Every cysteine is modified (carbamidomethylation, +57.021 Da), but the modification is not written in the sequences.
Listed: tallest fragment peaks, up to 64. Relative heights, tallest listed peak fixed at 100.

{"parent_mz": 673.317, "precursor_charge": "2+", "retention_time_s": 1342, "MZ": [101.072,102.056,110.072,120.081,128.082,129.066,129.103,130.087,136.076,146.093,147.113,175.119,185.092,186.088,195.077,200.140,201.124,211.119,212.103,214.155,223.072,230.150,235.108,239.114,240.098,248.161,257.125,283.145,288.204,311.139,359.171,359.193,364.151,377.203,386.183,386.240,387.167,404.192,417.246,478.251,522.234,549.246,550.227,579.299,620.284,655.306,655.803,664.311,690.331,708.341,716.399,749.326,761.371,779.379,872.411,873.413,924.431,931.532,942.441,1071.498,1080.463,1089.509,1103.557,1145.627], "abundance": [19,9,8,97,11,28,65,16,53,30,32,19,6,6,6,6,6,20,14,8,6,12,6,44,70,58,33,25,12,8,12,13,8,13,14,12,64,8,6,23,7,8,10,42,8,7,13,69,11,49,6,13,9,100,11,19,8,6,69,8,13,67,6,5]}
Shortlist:
#1 QQFYAETTETK (0.99)
Chemical formula: C59H88N14O22 | Theoretical neutral mass: 1344.6198 Da | Explained intensity: 80% | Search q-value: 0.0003 | Source protein: Spectrin beta chain (LOC116290061, A0A6P8HCV3) | Measured neutral mass: 1344.619 Da | Order not fixed by the main ion series: none
Fragment ions: 779.379 y7, 120.081 imm. F, 240.098 b2-NH3, 664.311 parent-H2O++, 942.441 y8, 1089.509 y9, 129.103 y1-H2O, 387.167 b3-NH3, 248.161 y2, 136.076 imm. Y, 708.341 y6, 239.114 b2-H2O, 579.299 y5, 257.125 b2, 147.113 y1, 283.145 int. FY-CO, 478.251 y4, 101.072 a1, 130.087 y1-NH3, 386.183 b3-H2O, 377.203 y3, 1080.463 b9-H2O, 749.326 b6-H2O, 359.193 y3-H2O, 230.150 y2-H2O, 690.331 y6-H2O, 550.227 b4-NH3, 102.056 imm. E, 761.371 y7-H2O, 924.431 y8-H2O, 549.246 b4-H2O, 311.139 int. FY, 620.284 b5-H2O, 404.192 b3, 1071.498 y9-H2O, 364.151 int. YAE, 235.108 int. YA

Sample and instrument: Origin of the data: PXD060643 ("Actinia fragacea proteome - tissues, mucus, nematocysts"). The sample analysed here came from Actinia fragacea. Sample details: extract: SDT buffer protein extract, trypsin digest. The proteins had been digested by trypsin. Instrument: Q Exactive HF; fragmentation: HCD.